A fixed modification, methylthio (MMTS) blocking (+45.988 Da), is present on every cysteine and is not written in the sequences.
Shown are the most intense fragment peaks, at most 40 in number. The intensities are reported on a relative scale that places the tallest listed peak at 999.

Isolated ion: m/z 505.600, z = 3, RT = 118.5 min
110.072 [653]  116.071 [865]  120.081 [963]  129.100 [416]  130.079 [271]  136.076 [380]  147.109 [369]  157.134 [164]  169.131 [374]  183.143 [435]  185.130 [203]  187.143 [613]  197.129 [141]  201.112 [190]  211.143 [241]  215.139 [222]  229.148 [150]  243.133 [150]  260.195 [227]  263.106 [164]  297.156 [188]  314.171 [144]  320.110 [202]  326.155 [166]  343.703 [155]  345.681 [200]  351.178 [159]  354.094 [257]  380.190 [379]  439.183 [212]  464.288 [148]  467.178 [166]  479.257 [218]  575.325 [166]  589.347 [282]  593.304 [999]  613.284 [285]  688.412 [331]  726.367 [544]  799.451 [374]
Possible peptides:
1. LEHVNPVICGFIK 0.99
Modifications: only the fixed ones
Monoisotopic mass: 1513.7785 Da
Matched intensity: 51%
Source protein: CTP synthase (pyrG, A8FJJ0)
Position in protein: 523-535
Assignments:
b5: 593.304
imm. F: 120.081
imm. H: 110.072
y6: 726.367
b3: 380.190
int. PV-CO: 169.131
y5: 613.284
int. CGF: 354.094
y2: 260.195
a2: 215.139
b4: 479.257
int. ICG: 320.110
b6 2+: 345.681
b5 2+: 297.156
int. ICGF: 467.178
int. HVN: 351.178
b2: 243.133
y4: 464.288
int. PV: 197.129

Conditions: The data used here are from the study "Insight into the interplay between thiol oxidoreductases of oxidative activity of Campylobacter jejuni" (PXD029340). The biological material was derived from Campylobacter jejuni subsp. jejuni 81116. Protease used: trypsin. The instrument used was Q Exactive.